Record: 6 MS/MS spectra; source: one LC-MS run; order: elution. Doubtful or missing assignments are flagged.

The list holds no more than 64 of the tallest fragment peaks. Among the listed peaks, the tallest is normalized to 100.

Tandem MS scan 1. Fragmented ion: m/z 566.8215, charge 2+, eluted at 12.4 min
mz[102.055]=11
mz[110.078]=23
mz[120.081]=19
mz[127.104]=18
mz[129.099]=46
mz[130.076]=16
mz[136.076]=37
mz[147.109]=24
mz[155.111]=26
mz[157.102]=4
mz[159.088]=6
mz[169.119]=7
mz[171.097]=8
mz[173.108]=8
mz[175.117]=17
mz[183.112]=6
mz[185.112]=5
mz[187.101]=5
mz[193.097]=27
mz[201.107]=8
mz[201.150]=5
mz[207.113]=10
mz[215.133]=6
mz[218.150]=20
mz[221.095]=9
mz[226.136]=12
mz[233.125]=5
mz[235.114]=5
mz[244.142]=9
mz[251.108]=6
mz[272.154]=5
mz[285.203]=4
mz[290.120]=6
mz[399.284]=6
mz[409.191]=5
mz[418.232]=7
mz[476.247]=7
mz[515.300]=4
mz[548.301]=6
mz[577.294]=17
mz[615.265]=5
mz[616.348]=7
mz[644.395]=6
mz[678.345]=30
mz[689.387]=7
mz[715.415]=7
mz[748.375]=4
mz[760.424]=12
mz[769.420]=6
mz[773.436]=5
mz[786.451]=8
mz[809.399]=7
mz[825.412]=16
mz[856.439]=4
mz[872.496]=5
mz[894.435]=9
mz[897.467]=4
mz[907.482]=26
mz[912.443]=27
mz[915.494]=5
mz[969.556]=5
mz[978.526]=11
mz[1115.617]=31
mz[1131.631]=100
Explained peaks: E immonium (102.06), F immonium (120.08), y2 (218.15), y4 (418.23), b5 (515.30), b6 (616.35), y7 (689.39), b7 (715.42), y8 (760.42), b8-NH3 (769.42), b8 (786.45), b9-H2O (897.47), y9 (907.48), b9 (915.49), y10 (978.53)
Proposed peptide: (+26.02)-KAFAATVAEAK
P(correct): 0.80
Lower-ranked matches: anything else (0.20)

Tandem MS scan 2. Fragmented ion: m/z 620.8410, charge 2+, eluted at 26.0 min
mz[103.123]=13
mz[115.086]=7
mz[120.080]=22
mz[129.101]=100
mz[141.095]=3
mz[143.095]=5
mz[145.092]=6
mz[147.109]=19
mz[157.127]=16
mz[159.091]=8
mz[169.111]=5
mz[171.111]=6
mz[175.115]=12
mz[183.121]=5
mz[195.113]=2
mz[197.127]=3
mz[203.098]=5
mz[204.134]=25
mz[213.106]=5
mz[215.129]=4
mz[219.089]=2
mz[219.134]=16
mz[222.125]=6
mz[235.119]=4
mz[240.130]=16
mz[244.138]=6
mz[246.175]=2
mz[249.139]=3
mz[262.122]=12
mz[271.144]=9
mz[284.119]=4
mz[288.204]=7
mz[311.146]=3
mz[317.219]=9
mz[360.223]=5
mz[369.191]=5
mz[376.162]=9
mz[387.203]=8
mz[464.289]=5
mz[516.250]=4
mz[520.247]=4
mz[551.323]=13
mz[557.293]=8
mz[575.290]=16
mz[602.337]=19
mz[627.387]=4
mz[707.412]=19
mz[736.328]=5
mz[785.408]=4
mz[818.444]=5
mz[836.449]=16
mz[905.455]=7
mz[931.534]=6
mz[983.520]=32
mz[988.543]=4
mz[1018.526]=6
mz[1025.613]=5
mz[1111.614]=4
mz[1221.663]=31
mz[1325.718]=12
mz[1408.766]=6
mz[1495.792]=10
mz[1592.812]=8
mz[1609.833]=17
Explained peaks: F immonium (120.08), y1-H2O (129.10), y2 (204.13), b2-NH3 (240.13), y3 (317.22), b3-NH3 (387.20), y4 (464.29), b4-NH3 (516.25), y5 (551.32), y7 (707.41), y8-H2O (818.44), y8 (836.45), b8-H2O (905.46), y9 (983.52), b9-H2O (1018.53), y10 (1111.61)
Proposed peptide: QKFEGVSFLGK as its M+1 isotope
P(correct): 0.99

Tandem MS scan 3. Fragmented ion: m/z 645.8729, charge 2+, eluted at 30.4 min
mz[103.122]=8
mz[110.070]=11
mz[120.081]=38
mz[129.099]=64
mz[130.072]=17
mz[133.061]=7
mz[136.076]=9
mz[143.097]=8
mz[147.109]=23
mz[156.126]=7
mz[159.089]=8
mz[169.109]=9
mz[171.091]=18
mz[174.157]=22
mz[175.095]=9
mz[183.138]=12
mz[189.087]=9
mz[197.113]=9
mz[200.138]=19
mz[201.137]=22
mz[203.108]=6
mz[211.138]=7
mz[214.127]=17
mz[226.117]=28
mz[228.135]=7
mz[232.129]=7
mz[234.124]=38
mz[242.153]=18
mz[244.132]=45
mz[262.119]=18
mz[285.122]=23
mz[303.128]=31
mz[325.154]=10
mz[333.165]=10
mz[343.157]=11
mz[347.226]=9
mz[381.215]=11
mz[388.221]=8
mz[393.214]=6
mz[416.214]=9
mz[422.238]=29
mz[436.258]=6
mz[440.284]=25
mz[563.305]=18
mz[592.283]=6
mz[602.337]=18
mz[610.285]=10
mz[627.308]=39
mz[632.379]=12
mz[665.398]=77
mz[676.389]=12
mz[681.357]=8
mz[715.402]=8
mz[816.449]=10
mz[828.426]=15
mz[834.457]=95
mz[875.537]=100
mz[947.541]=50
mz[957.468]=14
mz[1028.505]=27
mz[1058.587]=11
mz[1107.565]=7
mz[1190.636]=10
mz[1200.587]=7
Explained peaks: b2 (189.09), b3-H2O (285.12), b3 (303.13), a4 (388.22), b4 (416.21), internal PQPV (422.24), internal PIPQ (436.26), y4 (440.28), internal PIPQPV (632.38), y6 (665.40), y8 (875.54)
Proposed peptide: STNLPIPQPVPK
P(correct): 0.65
Lower-ranked matches: anything else (0.35)

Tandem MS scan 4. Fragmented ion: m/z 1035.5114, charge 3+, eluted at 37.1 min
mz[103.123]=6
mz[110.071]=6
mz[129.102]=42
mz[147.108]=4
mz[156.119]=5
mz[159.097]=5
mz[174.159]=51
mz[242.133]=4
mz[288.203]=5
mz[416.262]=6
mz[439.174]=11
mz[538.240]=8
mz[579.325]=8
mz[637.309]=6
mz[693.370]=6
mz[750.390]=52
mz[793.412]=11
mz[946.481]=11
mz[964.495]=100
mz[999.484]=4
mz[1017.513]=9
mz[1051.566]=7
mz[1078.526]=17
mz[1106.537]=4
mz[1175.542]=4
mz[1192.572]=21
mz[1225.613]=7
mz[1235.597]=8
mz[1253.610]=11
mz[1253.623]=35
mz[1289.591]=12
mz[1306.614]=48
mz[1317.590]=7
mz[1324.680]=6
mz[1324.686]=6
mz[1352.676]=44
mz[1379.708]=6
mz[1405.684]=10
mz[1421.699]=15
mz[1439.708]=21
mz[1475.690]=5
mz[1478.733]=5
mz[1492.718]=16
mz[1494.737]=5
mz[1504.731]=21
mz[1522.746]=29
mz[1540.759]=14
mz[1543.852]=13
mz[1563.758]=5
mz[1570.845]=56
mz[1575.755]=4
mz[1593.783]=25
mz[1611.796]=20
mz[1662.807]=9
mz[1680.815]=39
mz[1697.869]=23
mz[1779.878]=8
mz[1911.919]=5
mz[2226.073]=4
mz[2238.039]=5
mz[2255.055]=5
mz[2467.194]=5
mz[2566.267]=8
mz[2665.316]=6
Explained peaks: H immonium (110.07), y2 (288.20), y3 (416.26), b3 (439.17), b4 (538.24), y4 (579.33), b5 (637.31), y5 (693.37), y6 (750.39), b6 (793.41), y8-NH3 (946.48), y18²⁺ (999.48), y9 (1078.53), b9 (1106.54), y10-NH3 (1175.54), y10 (1192.57), a10 (1225.61), b10-H2O (1235.60), b10 (1253.61), y11-NH3 (1289.59), y11 (1306.61), a11 (1324.68), b11 (1352.68), y12 (1405.68), b12-H2O (1421.70), b12 (1439.71), y13-NH3 (1475.69), y13 (1492.72), b13-H2O (1522.75), b13 (1540.76), y14 (1563.76), b14-H2O (1593.78), b14 (1611.80), b15-H2O (1680.82), b16-H2O (1779.88), b17 (1911.92), b20-NH3 (2238.04), b20 (2255.06), y22 (2467.19), y23 (2566.27), y24 (2665.32)
Proposed peptide: WDHVVRPESFVSTASVNNDNVGNYQLR as its M+1 isotope
P(correct): 0.98

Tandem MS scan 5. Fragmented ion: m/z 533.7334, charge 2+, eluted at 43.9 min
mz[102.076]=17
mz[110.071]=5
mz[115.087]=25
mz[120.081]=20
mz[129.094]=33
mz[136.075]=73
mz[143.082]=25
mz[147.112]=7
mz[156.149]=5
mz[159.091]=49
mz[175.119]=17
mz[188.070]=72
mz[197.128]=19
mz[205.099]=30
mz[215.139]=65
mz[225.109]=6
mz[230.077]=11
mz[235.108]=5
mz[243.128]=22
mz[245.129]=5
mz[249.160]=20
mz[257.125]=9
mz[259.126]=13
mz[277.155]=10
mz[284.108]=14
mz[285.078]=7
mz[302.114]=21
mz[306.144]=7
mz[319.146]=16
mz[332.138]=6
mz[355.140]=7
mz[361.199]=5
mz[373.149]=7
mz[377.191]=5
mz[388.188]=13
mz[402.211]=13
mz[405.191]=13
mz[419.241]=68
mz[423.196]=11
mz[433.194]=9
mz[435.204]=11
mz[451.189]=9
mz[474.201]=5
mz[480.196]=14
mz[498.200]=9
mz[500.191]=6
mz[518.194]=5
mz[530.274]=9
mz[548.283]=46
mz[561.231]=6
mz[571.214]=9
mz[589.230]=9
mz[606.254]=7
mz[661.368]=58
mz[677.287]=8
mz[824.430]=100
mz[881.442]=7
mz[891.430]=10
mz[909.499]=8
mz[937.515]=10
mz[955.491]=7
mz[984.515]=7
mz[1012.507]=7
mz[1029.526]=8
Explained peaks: a2 (115.09), F immonium (120.08), b2 (143.08), W immonium (159.09), y1 (205.10), b3 (257.13), y2-NH3 (302.11), y2 (319.15), y3-NH3 (373.15), b6-NH3 (589.23), b6 (606.25), b7 (677.29)
Proposed peptide: AANDSFAANW
P(correct): 0.90

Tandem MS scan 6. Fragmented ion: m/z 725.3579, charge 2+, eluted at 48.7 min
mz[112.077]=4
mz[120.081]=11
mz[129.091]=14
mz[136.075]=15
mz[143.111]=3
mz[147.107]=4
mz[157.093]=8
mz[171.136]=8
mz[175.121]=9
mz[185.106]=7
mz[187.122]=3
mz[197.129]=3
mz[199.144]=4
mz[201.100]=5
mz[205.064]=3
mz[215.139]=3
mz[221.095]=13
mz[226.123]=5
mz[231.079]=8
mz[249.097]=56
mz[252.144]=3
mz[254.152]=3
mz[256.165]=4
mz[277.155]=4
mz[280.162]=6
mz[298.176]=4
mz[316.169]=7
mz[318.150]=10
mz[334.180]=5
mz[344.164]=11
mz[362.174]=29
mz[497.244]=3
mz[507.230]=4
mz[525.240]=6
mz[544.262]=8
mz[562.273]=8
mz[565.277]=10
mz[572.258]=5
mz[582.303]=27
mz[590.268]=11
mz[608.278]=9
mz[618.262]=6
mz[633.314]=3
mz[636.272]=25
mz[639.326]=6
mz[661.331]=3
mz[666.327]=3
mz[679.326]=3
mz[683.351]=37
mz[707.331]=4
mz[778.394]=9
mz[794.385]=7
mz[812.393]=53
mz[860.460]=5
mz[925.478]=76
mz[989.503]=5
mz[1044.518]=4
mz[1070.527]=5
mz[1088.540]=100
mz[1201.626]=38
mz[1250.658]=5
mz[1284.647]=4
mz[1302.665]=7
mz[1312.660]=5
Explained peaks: F immonium (120.08), Y immonium (136.08), y1 (175.12), internal TL-H2O (197.13), internal TL (215.14), a2 (221.10), b2-H2O (231.08), internal LY (277.16), b3-CH4SO (298.18), a3 (334.18), b3-H2O (344.16), b3 (362.17), a4 (497.24), b4-H2O (507.23), b4 (525.24), y4-NH3 (565.28), y4 (582.30), y5-NH3 (666.33), y5 (683.35), y6-H2O (794.39), y6 (812.39), y7 (925.48), y8-H2O (1070.53), y8 (1088.54), y9 (1201.63), y10 (1302.67)
Proposed peptide: M(+15.99)TLYLETPYFR
P(correct): 0.99

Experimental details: Enzyme: trypsin.